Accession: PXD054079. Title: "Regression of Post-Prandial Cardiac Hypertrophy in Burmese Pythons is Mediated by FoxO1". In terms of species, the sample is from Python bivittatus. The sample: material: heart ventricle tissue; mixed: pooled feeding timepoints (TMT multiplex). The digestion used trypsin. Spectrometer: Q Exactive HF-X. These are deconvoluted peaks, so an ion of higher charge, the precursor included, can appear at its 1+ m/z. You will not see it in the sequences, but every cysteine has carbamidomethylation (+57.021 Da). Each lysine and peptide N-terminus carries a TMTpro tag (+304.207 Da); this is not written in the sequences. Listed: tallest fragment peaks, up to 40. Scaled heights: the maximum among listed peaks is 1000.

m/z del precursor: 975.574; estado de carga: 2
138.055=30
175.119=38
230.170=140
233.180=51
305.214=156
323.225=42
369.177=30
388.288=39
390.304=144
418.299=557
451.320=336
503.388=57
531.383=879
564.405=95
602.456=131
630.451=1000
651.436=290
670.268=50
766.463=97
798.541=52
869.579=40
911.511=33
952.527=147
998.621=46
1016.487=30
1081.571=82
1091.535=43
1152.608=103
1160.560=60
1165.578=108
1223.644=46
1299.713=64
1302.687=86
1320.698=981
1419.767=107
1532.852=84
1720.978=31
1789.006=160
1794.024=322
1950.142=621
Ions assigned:
y1 +K	451.320
y2 +L	564.405
y3 +S	651.436
y4 +D	766.463
y6 +GE	952.527
y7 +E	1081.571
y8 +A	1152.608
y9 +A	1223.644
y10 +P	1320.698
y11 +V	1419.767
y12 +L	1532.852
b1 +L	418.299
b2 +L	531.383
b3 +V	630.451
b5 +PA	798.541
b6 +A	869.579
b7 +E	998.621
b10 +GED	1299.713
y10-H2O	1302.687
a1	390.304
a2	503.388
a3	602.456
prec	1950.142
int. PAAE	369.177
tag ion	305.214
Assignment: LLVPAAEGEDSLK
ID confidence: very strong
Formula: C75[13C]14H150N16[15N]4O27
Theoretical neutral mass: 1949.1330 Da
Explained intensity: 84%
Bonds covered: 11 of 12
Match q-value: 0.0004
Neutral mass: 1949.133 Da